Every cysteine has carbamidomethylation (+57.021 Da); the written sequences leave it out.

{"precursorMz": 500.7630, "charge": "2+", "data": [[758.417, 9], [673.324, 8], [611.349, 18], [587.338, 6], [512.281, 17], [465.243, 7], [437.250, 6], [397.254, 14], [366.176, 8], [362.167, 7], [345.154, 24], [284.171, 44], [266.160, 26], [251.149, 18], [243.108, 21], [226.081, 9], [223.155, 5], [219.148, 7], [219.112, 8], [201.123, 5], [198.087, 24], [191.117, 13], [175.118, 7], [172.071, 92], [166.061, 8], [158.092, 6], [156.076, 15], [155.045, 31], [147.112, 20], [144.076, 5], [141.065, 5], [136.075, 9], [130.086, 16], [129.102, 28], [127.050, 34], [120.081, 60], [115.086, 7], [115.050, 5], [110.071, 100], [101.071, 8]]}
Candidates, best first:
1) GNAFVDIHK (secure, 99%)
PTMs: none | Matched intensity: 75% | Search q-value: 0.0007 | Precursor neutral mass: 999.511 Da
Matched peaks:
147.112 y_1
284.171 y_2
397.254 y_3
512.281 y_4
611.349 y_5
758.417 y_6
172.071 b_2
243.108 b_3
129.102 y_1-H2O
130.086 y_1-NH3
266.160 y_2-H2O
155.045 b_2-NH3
226.081 b_3-NH3
144.076 a_2
191.117 internal AF-CO
219.112 internal AF
223.155 internal IH-CO
251.149 internal IH
362.167 internal FVD
366.176 internal DIH
465.243 internal VDIH
110.071 imm. H
120.081 imm. F

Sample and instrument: The sample under study is from Rattus norvegicus. Experimental condition: method: nanoLC-MS/MS, data-dependent acquisition, label-free. The digest was prepared with trypsin.